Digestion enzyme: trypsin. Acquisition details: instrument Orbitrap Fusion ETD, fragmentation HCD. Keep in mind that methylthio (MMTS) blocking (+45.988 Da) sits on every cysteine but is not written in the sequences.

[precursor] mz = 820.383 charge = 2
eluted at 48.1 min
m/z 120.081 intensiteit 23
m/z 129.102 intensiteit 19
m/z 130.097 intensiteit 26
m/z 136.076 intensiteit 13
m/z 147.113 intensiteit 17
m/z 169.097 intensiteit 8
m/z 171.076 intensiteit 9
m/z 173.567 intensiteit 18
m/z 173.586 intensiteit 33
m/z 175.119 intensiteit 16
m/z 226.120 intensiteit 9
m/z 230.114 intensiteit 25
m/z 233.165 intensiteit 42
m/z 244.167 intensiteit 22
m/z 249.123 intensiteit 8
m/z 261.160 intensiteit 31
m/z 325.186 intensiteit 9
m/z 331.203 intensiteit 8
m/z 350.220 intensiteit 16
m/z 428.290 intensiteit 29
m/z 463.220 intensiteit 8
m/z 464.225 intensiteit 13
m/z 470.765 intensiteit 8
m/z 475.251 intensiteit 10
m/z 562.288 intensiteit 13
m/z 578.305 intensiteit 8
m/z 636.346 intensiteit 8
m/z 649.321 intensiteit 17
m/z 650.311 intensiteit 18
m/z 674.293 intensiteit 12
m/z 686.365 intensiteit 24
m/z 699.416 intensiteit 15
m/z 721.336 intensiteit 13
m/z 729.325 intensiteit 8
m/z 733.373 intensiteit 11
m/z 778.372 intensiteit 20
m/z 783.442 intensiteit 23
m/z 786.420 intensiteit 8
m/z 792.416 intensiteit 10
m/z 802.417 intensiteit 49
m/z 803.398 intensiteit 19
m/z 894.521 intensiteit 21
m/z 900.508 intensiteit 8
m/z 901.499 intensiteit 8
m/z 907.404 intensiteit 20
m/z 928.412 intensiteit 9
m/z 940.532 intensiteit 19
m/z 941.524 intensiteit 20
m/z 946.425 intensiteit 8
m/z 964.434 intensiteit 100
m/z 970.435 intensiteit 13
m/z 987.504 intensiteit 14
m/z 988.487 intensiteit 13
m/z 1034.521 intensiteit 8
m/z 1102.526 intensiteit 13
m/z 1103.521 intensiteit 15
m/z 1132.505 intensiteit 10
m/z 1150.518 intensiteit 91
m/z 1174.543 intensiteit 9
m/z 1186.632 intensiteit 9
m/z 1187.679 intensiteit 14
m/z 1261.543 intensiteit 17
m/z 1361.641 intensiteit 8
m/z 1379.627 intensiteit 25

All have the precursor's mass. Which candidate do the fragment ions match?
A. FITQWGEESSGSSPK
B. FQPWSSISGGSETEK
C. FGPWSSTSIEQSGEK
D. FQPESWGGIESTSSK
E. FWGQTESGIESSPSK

(A)

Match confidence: 99%
What each peak is: 147.113: y1 +K; 244.167: y2 +P; 331.203: y3 +S; 475.251: y5 +GS; 562.288: y6 +S; 649.321: y7 +S; 778.372: y8 +E; 907.404: y9 +E; 964.434: y10 +G; 1150.518: y11 +W; 1379.627: y13 +TQ; 261.160: b2 +FI; 733.373: b6; 129.102: y1-H2O; 946.425: y10-H2O; 1132.505: y11-H2O; 1261.543: y12-NH3; 233.165: a2; 230.114: int. TQ; 120.081: F immonium